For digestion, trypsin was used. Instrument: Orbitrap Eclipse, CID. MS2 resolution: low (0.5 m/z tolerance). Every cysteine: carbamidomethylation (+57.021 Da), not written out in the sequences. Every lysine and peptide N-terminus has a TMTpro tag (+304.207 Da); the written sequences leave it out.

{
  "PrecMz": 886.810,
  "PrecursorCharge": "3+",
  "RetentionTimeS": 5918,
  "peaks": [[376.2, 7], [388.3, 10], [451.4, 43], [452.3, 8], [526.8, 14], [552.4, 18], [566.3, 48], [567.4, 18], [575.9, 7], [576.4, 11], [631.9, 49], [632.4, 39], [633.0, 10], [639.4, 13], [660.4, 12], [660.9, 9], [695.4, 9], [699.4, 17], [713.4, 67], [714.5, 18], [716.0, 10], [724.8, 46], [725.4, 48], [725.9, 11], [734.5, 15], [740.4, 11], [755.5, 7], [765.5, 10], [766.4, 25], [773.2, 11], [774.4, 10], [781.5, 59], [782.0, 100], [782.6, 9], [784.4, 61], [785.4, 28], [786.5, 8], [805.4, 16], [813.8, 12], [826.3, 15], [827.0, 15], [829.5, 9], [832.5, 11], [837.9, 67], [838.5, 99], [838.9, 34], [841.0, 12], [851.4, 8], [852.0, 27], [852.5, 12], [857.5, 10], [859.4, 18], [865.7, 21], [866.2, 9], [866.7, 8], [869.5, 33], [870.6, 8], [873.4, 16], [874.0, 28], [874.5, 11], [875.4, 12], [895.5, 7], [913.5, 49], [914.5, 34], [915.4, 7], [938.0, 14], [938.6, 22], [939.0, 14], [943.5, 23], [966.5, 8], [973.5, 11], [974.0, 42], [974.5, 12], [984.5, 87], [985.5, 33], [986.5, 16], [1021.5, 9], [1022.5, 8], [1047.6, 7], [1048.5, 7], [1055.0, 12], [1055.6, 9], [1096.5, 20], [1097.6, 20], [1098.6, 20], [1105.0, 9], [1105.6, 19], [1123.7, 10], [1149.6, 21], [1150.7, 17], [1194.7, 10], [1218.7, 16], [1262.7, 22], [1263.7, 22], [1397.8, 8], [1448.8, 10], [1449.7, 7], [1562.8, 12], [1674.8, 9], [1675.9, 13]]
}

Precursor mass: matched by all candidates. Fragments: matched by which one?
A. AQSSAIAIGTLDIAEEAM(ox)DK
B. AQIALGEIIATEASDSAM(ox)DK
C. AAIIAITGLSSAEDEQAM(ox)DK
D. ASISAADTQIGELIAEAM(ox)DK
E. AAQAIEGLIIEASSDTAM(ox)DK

D, peptide ASISAADTQIGELIAEAM(ox)DK. Series b and y, matched ions: 6 for A, 7 for B, 8 for C, 19 for D and 6 for E.

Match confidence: 99%
Fragment assignments:
376.2: b1
451.4: y1
452.3: y1 M+1
566.3: y2
567.4: y2 M+1
576.4: b3
631.9: b10²⁺
660.4: b11²⁺
695.4: y3-H2O
713.4: y3
714.5: y3 M+1
716.0: b12-H2O²⁺
725.4: b12²⁺
734.5: b5
755.5: y11²⁺
766.4: y4-H2O
781.5: b13²⁺
784.4: y4
785.4: y4 M+1
805.4: b6
838.5: b14²⁺
874.0: b15²⁺
895.5: y5-H2O
913.5: y5
914.5: y5 M+1
938.0: b16²⁺
966.5: y6-H2O
974.0: b17²⁺
984.5: y6
985.5: y6 M+1
1021.5: b8
1097.6: y7
1098.6: y18²⁺
1149.6: b9
1150.7: b9 M+1
1262.7: b10
1263.7: b10 M+1
1448.8: b12
1449.7: b12 M+1